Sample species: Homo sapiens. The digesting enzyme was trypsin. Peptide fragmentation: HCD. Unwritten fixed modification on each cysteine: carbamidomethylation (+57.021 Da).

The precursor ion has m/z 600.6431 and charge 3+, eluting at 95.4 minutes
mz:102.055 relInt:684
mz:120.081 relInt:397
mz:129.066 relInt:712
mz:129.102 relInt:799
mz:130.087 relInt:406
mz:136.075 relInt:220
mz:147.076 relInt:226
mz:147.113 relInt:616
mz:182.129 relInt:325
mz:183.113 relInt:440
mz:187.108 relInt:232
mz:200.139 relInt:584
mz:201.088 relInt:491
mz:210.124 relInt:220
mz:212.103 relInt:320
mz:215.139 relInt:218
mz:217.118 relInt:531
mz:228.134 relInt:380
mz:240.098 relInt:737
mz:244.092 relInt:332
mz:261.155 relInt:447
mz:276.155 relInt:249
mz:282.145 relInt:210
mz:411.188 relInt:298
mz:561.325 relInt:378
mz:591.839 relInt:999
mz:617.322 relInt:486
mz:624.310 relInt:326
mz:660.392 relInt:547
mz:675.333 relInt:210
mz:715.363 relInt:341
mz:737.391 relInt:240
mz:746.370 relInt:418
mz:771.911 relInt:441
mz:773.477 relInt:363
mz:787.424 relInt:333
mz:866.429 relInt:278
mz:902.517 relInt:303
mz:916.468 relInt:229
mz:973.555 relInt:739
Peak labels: 147.113 y(1) | 261.155 y(2) | 617.322 y(5) | 787.424 y(7) | 916.468 y(8) | 715.363 y(12)++ | 771.911 y(13)++ | 129.102 y(1)-H2O | 130.087 y(1)-NH3 | 240.098 b(2)-H2O | 624.310 b(5)-H2O | 737.391 b(6)-H2O | 866.429 b(7)-H2O | 102.055 a(1)
Interpretation: EQLN(deam)RIEEGLDQINK - 99%
Mods: deamidation on N4 | Formula: C75H126N22O29 | Monoisotopic mass: 1798.9061 Da | Mass error: +0.8 ppm | Bonds covered: 7 of 14 | Protein's organism: Homo sapiens | Observed mass: 1798.907 Da | Order not fixed by the main ion series: E1-Q2, N4-E7, G9-L10, D11-I13